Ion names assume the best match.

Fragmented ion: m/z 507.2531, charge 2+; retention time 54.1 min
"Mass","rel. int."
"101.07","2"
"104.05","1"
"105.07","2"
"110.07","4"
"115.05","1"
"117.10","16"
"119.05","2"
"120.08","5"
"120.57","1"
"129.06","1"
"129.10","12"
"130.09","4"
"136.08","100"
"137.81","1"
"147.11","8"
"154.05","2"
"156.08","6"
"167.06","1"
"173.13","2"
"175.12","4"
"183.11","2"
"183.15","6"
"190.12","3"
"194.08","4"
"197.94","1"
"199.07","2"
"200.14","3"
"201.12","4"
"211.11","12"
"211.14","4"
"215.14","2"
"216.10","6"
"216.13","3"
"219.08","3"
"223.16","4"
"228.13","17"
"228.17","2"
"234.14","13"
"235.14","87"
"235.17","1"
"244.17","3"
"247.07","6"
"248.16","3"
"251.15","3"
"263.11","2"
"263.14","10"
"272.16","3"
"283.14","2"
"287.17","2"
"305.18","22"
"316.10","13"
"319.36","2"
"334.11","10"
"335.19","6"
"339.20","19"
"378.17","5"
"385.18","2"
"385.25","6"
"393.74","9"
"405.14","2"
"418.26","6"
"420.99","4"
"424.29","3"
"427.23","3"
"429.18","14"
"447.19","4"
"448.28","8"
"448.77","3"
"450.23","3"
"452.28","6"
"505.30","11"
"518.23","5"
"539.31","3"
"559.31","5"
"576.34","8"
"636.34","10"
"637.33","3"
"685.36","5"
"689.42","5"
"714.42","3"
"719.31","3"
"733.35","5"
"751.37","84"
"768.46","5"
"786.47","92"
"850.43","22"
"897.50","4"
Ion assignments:
147.11 → y1
234.14 → y2
305.18 → y3
418.26 → y4
505.30 → y5
636.34 → y6
751.37 → y7
850.43 → y8
263.14 → b2
378.17 → b3
129.10 → y1-H2O
130.09 → y1-NH3
216.13 → y2-H2O
287.17 → y3-H2O
201.12 → y4-NH3(2+)
733.35 → y7-H2O
235.14 → a2
219.08 → internal MS
247.07 → internal DM
272.16 → internal SIA
316.10 → internal DMS-H2O
334.11 → internal DMS
447.19 → internal DMSI
104.05 → imm(M)
136.08 → imm(Y)
Suggested sequence: YVDMSIASK
Reliability: 99%
Modifications: none
Molecular formula: C44H72N10O15S
Mass error: +1.7 ppm
Matched intensity: 55%
Protein match: Oligomycin sensitivity conferral protein (g.11618, A0A1B6EK86)
Precursor neutral mass: 1012.492 Da

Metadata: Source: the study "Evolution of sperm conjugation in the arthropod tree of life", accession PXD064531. Sample details: organism: Lepyronia quadrangularis; material: spermatostyles (pooled from several males); extract: SDS-PAGE gel slice, in-gel tryptic digest; fraction: gel slice 4. The sample was digested using trypsin. The mass spectrometer used for acquisition was Orbitrap Fusion Lumos.